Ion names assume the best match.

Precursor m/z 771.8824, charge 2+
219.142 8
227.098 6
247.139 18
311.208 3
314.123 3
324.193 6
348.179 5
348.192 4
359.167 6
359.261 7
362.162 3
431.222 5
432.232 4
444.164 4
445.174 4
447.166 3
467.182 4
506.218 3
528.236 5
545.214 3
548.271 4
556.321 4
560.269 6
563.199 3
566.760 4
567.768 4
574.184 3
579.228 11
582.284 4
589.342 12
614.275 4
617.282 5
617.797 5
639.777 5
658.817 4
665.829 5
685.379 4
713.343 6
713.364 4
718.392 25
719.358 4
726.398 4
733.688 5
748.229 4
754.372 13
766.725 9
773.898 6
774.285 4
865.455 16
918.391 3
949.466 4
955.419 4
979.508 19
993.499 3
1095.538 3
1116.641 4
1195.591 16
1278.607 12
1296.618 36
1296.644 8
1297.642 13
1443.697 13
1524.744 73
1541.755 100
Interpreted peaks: 359.261 [y3], 718.392 [y6], 865.455 [y7], 979.508 [y8], 1195.591 [y10], 1296.644 [y11], 1443.697 [y12], 348.192 [b3], 1278.607 [y11-H2O], 713.343 [y12-H2O++], 431.222 [b4-H2O], 1297.642 [y11 M+1]
First choice: VFTTDNFETEVLK, 99%
Modifications: none
Elemental formula: C70H107N15O24
Intensity explained: 24%
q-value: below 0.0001
Order not shown by the fragments: T4-D5, E8-E10, V11-K13

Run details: Proteolysis: trypsin.